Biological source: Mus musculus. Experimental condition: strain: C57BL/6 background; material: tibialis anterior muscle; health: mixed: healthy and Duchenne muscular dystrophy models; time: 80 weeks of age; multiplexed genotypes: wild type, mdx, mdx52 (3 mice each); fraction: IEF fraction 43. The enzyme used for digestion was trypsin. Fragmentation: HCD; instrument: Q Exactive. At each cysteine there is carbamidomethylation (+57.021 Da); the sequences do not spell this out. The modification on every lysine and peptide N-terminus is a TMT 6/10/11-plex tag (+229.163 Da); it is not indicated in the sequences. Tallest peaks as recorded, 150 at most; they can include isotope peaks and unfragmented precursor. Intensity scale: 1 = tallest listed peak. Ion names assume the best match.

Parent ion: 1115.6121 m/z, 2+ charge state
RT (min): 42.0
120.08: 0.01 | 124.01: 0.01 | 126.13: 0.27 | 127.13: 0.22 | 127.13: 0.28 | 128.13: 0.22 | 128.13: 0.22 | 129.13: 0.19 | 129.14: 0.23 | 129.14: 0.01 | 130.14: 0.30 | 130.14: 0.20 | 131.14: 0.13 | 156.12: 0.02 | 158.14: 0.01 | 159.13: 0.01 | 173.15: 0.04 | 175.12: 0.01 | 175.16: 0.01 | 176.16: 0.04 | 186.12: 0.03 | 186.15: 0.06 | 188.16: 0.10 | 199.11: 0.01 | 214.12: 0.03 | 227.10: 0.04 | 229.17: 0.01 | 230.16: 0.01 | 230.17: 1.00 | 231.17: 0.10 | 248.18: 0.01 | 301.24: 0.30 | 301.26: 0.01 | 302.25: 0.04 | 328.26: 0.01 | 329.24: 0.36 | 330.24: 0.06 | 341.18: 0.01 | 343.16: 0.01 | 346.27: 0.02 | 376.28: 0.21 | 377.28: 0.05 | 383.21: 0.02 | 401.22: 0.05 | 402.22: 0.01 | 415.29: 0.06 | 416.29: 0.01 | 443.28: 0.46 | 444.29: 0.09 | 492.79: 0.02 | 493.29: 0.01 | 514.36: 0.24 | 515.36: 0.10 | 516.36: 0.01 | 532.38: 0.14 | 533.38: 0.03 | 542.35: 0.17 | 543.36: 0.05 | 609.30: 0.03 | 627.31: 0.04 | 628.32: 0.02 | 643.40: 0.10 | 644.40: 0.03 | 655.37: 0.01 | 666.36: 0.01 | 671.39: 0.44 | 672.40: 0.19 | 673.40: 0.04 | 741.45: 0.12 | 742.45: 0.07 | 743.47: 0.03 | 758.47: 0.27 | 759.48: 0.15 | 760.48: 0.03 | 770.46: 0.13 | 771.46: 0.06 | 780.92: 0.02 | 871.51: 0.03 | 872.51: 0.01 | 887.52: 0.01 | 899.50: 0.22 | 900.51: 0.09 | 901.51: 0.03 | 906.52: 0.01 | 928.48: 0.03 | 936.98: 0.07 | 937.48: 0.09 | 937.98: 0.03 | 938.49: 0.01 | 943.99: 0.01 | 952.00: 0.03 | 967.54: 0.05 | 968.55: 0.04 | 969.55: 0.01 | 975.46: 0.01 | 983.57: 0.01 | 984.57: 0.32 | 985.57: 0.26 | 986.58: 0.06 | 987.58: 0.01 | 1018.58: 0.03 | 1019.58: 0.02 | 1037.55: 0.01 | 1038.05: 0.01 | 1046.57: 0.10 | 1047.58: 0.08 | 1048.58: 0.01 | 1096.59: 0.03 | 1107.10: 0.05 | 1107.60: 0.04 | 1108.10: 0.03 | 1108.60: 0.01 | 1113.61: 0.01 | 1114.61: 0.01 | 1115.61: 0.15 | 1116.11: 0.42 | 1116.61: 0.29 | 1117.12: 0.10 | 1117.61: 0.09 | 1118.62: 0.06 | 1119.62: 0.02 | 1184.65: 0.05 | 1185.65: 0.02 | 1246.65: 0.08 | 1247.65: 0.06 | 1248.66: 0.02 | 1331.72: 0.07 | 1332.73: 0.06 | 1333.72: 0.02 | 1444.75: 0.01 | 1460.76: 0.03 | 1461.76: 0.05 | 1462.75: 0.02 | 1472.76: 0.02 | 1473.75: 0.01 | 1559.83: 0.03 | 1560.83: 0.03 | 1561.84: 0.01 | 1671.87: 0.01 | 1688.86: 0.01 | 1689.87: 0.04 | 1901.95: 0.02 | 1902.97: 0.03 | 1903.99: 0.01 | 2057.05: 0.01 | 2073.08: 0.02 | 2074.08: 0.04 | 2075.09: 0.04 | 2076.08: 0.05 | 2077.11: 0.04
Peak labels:
mz,ion
376.28,y(1)
532.38,y(2)
758.47,y(4)
887.52,y(5)
984.57,y(6)
1113.61,y(7)
1184.65,y(8)
1331.72,y(9)
666.36,y(9)++
1460.76,y(10)
1559.83,y(11)
1688.86,y(12)
329.24,b(1)
443.28,b(2)
542.35,b(3)
671.39,b(4)
770.46,b(5)
899.50,b(6)
1046.57,b(7)
1246.65,b(9)
1472.76,b(11)
741.45,y(4)-NH3
967.54,y(6)-NH3
1096.59,y(7)-NH3
301.24,a(1)
415.29,a(2)
514.36,a(3)
643.40,a(4)
871.51,a(6)
1018.58,a(7)
1444.75,a(11)
1107.10,precursor-NH3++
1115.61,precursor++
186.12,internal NV-CO
199.11,internal EP-CO
214.12,internal NV
227.10,internal EP
343.16,internal NVE
383.21,internal PER
609.30,internal PEPER
120.08,imm F
230.17,cleaved tag
126.13,reporter
127.13,reporter
127.13,reporter
128.13,reporter
128.13,reporter
129.13,reporter
129.14,reporter
129.14,reporter
130.14,reporter
130.14,reporter
131.14,reporter
231.17,cleaved tag 13C
302.25,a(1) 13C
330.24,b(1) 13C
377.28,y(1) 13C
416.29,a(2) 13C
444.29,b(2) 13C
515.36,a(3) 13C
516.36,a(3) 13C2
533.38,y(2) 13C
543.36,b(3) 13C
644.40,a(4) 13C
672.40,b(4) 13C
673.40,b(4) 13C2
742.45,y(4)-NH3 13C
759.48,y(4) 13C
760.48,y(4) 13C2
771.46,b(5) 13C
872.51,a(6) 13C
900.51,b(6) 13C
901.51,b(6) 13C2
968.55,y(6)-NH3 13C
969.55,y(6)-NH3 13C2
985.57,y(6) 13C
986.58,y(6) 13C2
987.58,y(6) 13C3
1019.58,a(7) 13C
1047.58,b(7) 13C
1048.58,b(7) 13C2
1107.60,precursor-NH3++ 13C
1108.10,precursor-NH3++ 13C2
1108.60,precursor-NH3++ 13C3
1114.61,y(7) 13C
1185.65,y(8) 13C
1247.65,b(9) 13C
1248.66,b(9) 13C2
1332.73,y(9) 13C
1333.72,y(9) 13C2
1473.75,b(11) 13C
1560.83,y(11) 13C
1561.84,y(11) 13C2
Call: VNVEVEFAEPEPERK (confidence 0.99)
Formula: C94[13C]8H162N22[15N]2O31
Calculated monoisotopic mass: 2229.2047 Da
Backbone bonds with an ion: 13 of 14
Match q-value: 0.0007
Residues the ladder does not order: P12-E13